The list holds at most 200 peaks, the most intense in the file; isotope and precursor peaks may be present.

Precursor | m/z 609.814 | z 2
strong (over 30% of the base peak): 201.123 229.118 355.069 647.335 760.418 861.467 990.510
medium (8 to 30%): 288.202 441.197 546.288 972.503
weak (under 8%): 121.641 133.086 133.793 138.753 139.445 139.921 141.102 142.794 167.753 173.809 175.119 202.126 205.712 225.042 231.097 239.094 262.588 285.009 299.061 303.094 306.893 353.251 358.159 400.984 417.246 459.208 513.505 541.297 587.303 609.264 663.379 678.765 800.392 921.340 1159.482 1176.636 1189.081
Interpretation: DLETITEELR - near certain, 99%
Modifications: none; Cleavages seen: 8 of 9; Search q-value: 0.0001; From protein: Obg-like ATPase 1 (YchF1, Q9SA73); Position in protein: 146-155; Organism: Arabidopsis thaliana; Neutral mass: 1217.613 Da; Residues whose order the peaks leave open: D1-L2
Fragment ions: y1 175.12 | a2 201.12 | a2 iso1 202.13 | b2 229.12 | internal-ET 231.10 | y2 288.20 | b3 358.16 | y3 417.25 | b4-H2O 441.20 | b4 459.21 | y4 546.29 | y5 647.34 | y6 760.42 | y7 861.47 | y8-H2O 972.50 | y8 990.51

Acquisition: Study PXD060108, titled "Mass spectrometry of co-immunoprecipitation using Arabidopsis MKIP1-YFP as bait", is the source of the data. The analysed material came from Arabidopsis thaliana. The sample: strain: Col-0; extract: anti-YFP co-immunoprecipitate. The digesting enzyme was trypsin. Instrument used: Q Exactive. Processing: isotope clusters collapsed and converted to charge 1; other peaks left as measured.